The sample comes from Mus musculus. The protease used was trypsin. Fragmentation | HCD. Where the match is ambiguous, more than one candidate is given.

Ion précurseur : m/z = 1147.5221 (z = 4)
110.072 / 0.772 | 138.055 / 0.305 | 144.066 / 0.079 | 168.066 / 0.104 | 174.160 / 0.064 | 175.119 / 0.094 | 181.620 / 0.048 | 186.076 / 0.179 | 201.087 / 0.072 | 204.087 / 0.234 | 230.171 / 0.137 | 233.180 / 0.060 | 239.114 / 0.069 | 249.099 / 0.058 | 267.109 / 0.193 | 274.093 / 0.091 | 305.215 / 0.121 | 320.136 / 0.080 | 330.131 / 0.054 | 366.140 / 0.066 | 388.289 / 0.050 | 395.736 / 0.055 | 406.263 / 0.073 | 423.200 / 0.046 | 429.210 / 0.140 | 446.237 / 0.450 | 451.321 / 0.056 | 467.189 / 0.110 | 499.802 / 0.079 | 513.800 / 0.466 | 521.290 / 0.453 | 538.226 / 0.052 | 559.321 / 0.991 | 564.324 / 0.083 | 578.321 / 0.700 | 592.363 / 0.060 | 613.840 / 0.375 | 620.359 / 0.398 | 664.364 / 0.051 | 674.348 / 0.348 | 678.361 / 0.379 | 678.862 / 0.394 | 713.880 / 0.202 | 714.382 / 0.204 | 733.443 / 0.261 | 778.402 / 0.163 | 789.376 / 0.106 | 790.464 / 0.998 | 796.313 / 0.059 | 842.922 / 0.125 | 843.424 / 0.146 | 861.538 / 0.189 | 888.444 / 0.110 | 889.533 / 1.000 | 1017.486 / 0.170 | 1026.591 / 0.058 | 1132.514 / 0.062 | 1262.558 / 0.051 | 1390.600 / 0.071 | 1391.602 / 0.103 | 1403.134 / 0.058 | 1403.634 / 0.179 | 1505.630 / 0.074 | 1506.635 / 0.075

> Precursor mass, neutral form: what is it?
With 1.00728 as the proton mass, (m/z − 1.00728) × 4 = 4586.059 Da.

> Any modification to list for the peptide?
Affirmative: a TMTpro tag on the N-terminus, a TMTpro tag on K18 and phosphorylation on S19.

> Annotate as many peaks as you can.
175.119 is y1 +R; 446.237 is y4 +PSS; 559.321 is y5 +L; 674.348 is y6 +D; 789.376 is y7 +D; 888.444 is y8 +V; 1017.486 is y9 +E; 1132.514 is y10 +D; 1390.600 is y12 +EE; 1505.630 is y13 +D; 406.263 is b1 +(tmtpro)-T; 521.290 is b2 +D; 620.359 is b3 +V; 733.443 is b4 +L; 790.464 is b5 +G; 889.533 is b6 +V; 1026.591 is b7 +H; 513.800 is b7++; 578.321 is b8++ +E; 613.840 is b9++ +A; 678.361 is b10++ +E; 713.880 is b11++ +A; 778.402 is b12++ +E; 842.922 is b13++ +E; 429.210 is y4-NH3; 1403.134 is y23-H3PO4++; 592.363 is a3; 861.538 is a6; 201.087 is internal EA; 239.114 is internal HE-CO; 249.099 is internal HE-H2O; 267.109 is internal HE; 330.131 is internal EAE; 423.200 is internal GVHE; 467.189 is internal HEAE; 110.072 is H immonium; 305.215 is whole tag; 678.862 is b10++ isotope; 714.382 is b11++ isotope; 843.424 is b13++ isotope; 1391.602 is y12 isotope; 1403.634 is y23-H3PO4++ isotope; 1506.635 is y13 isotope

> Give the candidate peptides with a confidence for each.
(tmtpro)-TDVLGVHEAEAEEPEAGK(tmtpro)S(ph)EAEDDEEDEVDDLPSSR
Match confidence: 0.99

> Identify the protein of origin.
Kinase suppressor of Ras 1 (Ksr1, Q61097), residues 500 to 535.

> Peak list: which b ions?
b1, b2, b3, b4, b5, b6, b7, b8, b9, b10, b11, b12 and b13.

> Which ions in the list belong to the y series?
y1, y4, y5, y6, y7, y8, y9, y10, y12 and y13.

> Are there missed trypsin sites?
1, after K18.